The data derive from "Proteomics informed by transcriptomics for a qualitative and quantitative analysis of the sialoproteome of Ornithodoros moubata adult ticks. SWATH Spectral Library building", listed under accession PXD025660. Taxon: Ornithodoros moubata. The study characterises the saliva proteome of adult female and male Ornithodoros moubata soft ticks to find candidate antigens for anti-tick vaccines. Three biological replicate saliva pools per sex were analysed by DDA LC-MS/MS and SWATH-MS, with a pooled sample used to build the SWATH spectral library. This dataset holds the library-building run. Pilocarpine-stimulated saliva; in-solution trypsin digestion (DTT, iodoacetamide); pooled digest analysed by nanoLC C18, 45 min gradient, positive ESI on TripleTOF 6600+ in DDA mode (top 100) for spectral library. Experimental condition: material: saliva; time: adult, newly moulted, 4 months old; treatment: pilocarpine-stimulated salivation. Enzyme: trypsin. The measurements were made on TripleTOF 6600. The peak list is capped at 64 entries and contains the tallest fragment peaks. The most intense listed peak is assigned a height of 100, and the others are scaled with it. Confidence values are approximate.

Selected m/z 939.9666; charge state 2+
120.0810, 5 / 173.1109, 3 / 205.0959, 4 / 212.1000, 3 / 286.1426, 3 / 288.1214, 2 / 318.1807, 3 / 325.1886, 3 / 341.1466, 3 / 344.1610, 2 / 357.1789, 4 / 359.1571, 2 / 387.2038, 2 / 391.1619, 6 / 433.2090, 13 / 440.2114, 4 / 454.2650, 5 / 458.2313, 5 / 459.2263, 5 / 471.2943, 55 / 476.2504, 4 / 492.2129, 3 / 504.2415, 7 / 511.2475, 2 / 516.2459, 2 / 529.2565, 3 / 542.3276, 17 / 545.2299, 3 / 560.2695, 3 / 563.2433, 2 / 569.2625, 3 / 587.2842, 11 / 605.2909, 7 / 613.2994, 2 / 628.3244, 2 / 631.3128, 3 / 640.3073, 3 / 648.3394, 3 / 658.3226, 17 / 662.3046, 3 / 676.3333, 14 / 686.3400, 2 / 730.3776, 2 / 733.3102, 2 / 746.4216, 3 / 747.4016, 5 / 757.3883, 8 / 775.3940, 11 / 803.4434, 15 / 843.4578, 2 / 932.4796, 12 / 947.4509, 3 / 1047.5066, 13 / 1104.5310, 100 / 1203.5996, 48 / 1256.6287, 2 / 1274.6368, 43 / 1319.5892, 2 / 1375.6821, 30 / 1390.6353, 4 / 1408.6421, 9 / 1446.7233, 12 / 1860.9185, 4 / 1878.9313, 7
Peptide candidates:
1. FGLDATAVGDEGGFAPNIK, probability 0.99
Modifications: none; Elemental formula: C84H127N21O28; Intensity explained: 89%; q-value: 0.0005
Peak identities:
120.0810, 5 = immonium F / 173.1109, 3 = unassigned / 205.0959, 4 = b2 / 212.1000, 3 = int PN / 286.1426, 3 = int GLD / 288.1214, 2 = int DAT / 318.1807, 3 = b3 / 325.1886, 3 = int PNI / 341.1466, 3 = unassigned / 344.1610, 2 = unassigned / 357.1789, 4 = int GLDA / 359.1571, 2 = int DATA / 387.2038, 2 = unassigned / 391.1619, 6 = int EGGF / 433.2090, 13 = b4 / 440.2114, 4 = unassigned / 454.2650, 5 = y4-NH3 / 458.2313, 5 = y9-NH3++ / 459.2263, 5 = unassigned / 471.2943, 55 = y4 / 476.2504, 4 = a5 / 492.2129, 3 = unassigned / 504.2415, 7 = b5 / 511.2475, 2 = unassigned / 516.2459, 2 = unassigned / 529.2565, 3 = unassigned / 542.3276, 17 = y5 / 545.2299, 3 = unassigned / 560.2695, 3 = unassigned / 563.2433, 2 = unassigned / 569.2625, 3 = unassigned / 587.2842, 11 = b6-H2O / 605.2909, 7 = b6 / 613.2994, 2 = unassigned / 628.3244, 2 = unassigned / 631.3128, 3 = unassigned / 640.3073, 3 = unassigned / 648.3394, 3 = a7 / 658.3226, 17 = b7-H2O / 662.3046, 3 = unassigned / 676.3333, 14 = b7 / 686.3400, 2 = unassigned / 730.3776, 2 = unassigned / 733.3102, 2 = unassigned / 746.4216, 3 = y7 / 747.4016, 5 = a8 / 757.3883, 8 = b8-H2O / 775.3940, 11 = b8 / 803.4434, 15 = y8 / 843.4578, 2 = unassigned / 932.4796, 12 = y9 / 947.4509, 3 = b10 / 1047.5066, 13 = y10 / 1104.5310, 100 = y11 / 1203.5996, 48 = y12 / 1256.6287, 2 = y13-H2O / 1274.6368, 43 = y13 / 1319.5892, 2 = b14-H2O / 1375.6821, 30 = y14 / 1390.6353, 4 = b15-H2O / 1408.6421, 9 = b15 / 1446.7233, 12 = y15 / 1860.9185, 4 = unassigned / 1878.9313, 7 = p